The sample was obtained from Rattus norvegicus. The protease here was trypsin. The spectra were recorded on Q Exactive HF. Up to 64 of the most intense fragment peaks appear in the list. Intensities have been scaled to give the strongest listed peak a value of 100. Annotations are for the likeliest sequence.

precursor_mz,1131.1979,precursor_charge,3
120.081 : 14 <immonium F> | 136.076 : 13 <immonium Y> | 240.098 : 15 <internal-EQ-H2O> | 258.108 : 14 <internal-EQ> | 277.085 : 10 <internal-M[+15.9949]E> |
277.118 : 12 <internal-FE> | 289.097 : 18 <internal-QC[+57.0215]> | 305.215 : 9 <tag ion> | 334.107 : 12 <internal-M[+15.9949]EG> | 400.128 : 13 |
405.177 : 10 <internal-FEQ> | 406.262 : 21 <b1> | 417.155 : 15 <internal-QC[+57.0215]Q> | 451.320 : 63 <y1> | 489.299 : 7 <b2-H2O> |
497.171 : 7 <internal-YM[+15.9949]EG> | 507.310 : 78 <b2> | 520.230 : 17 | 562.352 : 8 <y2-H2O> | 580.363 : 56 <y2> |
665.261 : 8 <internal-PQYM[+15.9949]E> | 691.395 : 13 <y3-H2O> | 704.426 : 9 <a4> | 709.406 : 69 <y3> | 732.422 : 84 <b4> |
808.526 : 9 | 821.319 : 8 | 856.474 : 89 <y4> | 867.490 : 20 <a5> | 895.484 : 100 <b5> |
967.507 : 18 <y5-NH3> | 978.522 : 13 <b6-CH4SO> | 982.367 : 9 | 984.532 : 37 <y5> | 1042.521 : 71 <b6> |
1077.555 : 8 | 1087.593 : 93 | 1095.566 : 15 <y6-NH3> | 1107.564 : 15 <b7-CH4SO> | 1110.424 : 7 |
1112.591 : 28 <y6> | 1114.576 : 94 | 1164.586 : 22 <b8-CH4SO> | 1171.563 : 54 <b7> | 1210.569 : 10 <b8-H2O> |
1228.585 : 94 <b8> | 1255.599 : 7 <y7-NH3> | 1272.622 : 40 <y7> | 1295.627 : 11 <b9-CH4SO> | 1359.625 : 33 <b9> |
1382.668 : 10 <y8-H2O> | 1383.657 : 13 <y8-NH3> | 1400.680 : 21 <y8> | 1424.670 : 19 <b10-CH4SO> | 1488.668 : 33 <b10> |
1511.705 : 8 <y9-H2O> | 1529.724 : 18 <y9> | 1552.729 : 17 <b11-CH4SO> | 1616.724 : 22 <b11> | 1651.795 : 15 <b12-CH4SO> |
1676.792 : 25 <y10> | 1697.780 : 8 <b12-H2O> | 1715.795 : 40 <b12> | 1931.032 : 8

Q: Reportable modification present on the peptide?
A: Yes, list a TMTpro tag on the N-terminus, oxidation on M6, carbamidomethylation on C16 and a TMTpro tag on K22.

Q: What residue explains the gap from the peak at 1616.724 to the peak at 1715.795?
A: Spacing 99.071 -> valine (V), residue mass 99.068.

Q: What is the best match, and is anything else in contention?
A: [+304.2071]-TTPQYM[+15.9949]EGMEQVFEQC[+57.0215]QQFEEK[+304.2071]
Estimated confidence: secure, 99%

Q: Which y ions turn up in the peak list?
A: y1, y2, y3, y4, y5, y6, y7, y8, y9 and y10.